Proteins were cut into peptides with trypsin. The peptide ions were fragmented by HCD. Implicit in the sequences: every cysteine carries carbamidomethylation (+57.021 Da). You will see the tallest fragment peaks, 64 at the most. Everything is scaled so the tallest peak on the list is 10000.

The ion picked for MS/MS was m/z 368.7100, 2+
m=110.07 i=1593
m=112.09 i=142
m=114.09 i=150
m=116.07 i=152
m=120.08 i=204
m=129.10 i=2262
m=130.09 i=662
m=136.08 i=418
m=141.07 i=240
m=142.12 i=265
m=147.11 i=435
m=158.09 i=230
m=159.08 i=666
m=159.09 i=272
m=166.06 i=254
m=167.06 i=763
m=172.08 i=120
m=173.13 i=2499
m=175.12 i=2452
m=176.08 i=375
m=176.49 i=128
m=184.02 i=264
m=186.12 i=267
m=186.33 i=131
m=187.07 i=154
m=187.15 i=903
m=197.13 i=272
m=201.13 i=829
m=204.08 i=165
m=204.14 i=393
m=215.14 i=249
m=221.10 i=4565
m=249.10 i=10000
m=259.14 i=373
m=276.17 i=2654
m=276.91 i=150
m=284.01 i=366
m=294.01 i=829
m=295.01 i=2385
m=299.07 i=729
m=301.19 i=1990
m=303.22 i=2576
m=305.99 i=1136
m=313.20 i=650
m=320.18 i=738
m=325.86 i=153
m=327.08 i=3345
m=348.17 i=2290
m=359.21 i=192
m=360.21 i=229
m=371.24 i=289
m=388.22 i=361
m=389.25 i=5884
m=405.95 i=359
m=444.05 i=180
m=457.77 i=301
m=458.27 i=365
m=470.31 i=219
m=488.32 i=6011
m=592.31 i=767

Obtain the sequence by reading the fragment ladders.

Precursor m/z = 368.7100, charge = 2+, neutral mass = 735.405 Da.

y ladder as read from the C-terminus, with water plus a proton (19.018) as the base:
y1 175.12: +156.10 = R
y2 276.17: +101.05 = T
y3 389.25: +113.08 = L/I
y4 488.32: +99.07 = V
Subtracting the last y ion from MH+: 248.09 = a gap (could be M(+15.99) + T, in either order)

The b series is read from the N-terminus and starts from a proton (1.007):
b2 249.10: +248.09 = a gap (could be M(+15.99) + T, in either order)
b3 348.17: +99.07 = V
Gap between the last b ion and the whole peptide (MH+, less water): 370.23 = a gap (residues unknown)

The steps fix (248.09 Da)VLTR, where a mass stands for residues that they leave open. Leu and Ile weigh the same, so both are written L.

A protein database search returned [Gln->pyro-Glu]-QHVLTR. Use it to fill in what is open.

Gap 248.09 -> [Gln->pyro-Glu]-QH (248.091)
Total: 735.403 Da calculated, 735.405 Da from the precursor.

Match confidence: fairly high
Peak identities: 110.07 = immonium H, 112.09 = immonium R-NH3, 158.09 = y1-NH3, 175.12 = y1, 187.15 = int LT-CO, 197.13 = int LT-H2O, 215.14 = int LT, 221.10 = a2, 249.10 = b2, 259.14 = y2-NH3, 276.17 = y2, 313.20 = y5²⁺, 320.18 = a3, 348.17 = b3, 371.24 = y3-H2O, 389.25 = y3, 488.32 = y4